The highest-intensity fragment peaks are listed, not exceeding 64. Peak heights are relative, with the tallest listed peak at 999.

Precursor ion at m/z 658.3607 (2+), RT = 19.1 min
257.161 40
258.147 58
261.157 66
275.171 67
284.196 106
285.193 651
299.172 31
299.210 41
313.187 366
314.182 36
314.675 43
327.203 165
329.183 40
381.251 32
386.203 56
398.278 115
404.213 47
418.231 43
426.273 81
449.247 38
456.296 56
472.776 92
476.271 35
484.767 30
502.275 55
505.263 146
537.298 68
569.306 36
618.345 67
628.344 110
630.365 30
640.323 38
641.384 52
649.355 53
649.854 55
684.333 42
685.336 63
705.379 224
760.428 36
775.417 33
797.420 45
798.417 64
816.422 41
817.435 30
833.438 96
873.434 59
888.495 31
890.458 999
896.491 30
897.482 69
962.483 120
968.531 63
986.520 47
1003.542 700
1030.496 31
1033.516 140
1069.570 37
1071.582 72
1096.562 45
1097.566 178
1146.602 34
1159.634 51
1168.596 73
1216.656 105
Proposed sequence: VGGVIGQSLTEQK [0.90]
Modifications: none | Error: -5.7 ppm | Share of listed intensity explained: 66% | Bonds covered: 10 of 12 | Protein match: Potassium efflux system family protein (MXAN_2260, Q1DA42) | Measured neutral mass: 1314.707 Da | Order taken from the database: G3-V4, Q12-K13
Fragment matches: 890.458 -> y8; 1003.542 -> y9; 285.193 -> a4; 313.187 -> b4; 705.379 -> y6; 327.203 -> GGVI internal; 505.263 -> y4; 398.278 -> a5; 1216.656 -> y12; 833.438 -> y7; 426.273 -> b5; 618.345 -> y5; 275.171 -> y2; 873.434 -> y8-NH3; 258.147 -> y2-NH3; 386.203 -> y3-H2O; 502.275 -> y9^2; 649.854 -> precursor-NH3^2; 649.355 -> precursor-H2O^2; 1159.634 -> y11; 404.213 -> y3; 986.520 -> y9-NH3; 329.183 -> QSL internal; 257.161 -> y2-H2O; 299.172 -> IGQ internal
Probably mixed in: SRPIDDIVAEAK (2+, m/z 657.36): 418.231 -> y4; 569.306 -> b5; 684.333 -> b6; 797.420 -> b7; 1096.562 -> b10

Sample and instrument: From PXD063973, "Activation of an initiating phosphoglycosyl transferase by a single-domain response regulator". In terms of species, the sample is from Myxococcus xanthus DK 1622. Conditions of this sample: strain: DK1622 background; material: cells. Protein digestion was performed with trypsin. Spectra were recorded on Orbitrap Exploris 480 using HCD fragmentation.